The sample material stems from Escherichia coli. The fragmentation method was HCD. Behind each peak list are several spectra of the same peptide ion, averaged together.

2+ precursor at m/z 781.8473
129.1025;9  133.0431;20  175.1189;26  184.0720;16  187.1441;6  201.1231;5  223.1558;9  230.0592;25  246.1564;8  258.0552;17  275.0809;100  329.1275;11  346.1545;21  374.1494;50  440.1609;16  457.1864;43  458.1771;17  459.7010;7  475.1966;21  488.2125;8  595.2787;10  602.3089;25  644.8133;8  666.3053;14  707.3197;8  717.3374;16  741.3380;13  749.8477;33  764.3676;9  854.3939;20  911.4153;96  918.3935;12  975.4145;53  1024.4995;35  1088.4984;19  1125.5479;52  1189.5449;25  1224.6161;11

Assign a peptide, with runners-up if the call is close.
C[+57.0215]NVTIGHDC[+57.0215]M[+15.9949]IAR - 0.99

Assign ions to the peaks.
- 175.1189: y1
- 246.1564: y2
- 666.3053: y5
- 918.3935: y7
- 459.7010: y7 2+
- 975.4145: y8
- 488.2125: y8 2+
- 1088.4984: y9
- 1189.5449: y10
- 595.2787: y10 2+
- 644.8133: y11 2+
- 275.0809: b2
- 374.1494: b3
- 475.1966: b4
- 602.3089: y5-CH4SO
- 717.3374: y6-CH4SO
- 854.3939: y7-CH4SO
- 911.4153: y8-CH4SO
- 1024.4995: y9-CH4SO
- 1125.5479: y10-CH4SO
- 1224.6161: y11-CH4SO
- 258.0552: b2-NH3
- 457.1864: b4-H2O
- 133.0431: a1
- 346.1545: a3
- 749.8477: precursor-CH4SO 2+
- 201.1231: int VT

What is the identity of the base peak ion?
Identity of m/z 275.0809: b2 - the first 2 residues (CN), charge 1+.

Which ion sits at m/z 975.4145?
m/z: 975.4145 | Ion: y8 | Description: the last 8 residues (GHDCMIAR), charge 1+

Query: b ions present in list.
b2, b3 and b4.

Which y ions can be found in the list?
y1, y2, y5, y7, y8, y9, y10 and y11.